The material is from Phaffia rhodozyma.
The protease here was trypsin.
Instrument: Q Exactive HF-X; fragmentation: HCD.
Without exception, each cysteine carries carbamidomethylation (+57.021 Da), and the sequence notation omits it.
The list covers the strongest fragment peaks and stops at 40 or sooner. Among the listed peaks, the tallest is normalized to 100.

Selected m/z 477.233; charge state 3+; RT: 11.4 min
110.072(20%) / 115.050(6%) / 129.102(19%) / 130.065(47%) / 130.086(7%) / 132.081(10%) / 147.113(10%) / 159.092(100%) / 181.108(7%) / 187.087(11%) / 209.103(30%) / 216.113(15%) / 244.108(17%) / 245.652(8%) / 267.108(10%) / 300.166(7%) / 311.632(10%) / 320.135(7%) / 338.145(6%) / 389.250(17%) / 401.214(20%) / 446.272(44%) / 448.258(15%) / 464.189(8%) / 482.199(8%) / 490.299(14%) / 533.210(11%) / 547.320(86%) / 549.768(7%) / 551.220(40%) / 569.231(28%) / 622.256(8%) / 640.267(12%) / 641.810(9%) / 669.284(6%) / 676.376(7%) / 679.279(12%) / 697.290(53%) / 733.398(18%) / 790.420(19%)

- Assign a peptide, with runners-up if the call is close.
  HAEGSSAGWTGK[+114.0429]K
Probability: 99%
Runners-up: n/a

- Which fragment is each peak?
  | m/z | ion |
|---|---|
| 147.113 | y1 |
| 389.250 | y2 |
| 446.272 | y3 |
| 547.320 | y4 |
| 733.398 | y5 |
| 790.420 | y6 |
| 209.103 | b2 |
| 338.145 | b3 |
| 482.199 | b5 |
| 569.231 | b6 |
| 640.267 | b7 |
| 697.290 | b8 |
| 129.102 | y1-H2O |
| 130.086 | y1-NH3 |
| 320.135 | b3-H2O |
| 464.189 | b5-H2O |
| 551.220 | b6-H2O |
| 622.256 | b7-H2O |
| 311.632 | b7-H2O(2+) |
| 679.279 | b8-H2O |
| 181.108 | a2 |
| 216.113 | int GW-CO |
| 244.108 | int GW |
| 300.166 | int GK[+114.0429] |
| 401.214 | int TGK[+114.0429] |
| 110.072 | imm(H) |
| 159.092 | imm(W) |

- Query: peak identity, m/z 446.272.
  At m/z 446.272 the ion is y3, which denotes the last 3 residues (GKK), charge 1+.

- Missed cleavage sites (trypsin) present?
  Zero.

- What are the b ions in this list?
  b2, b3, b5, b6, b7 and b8.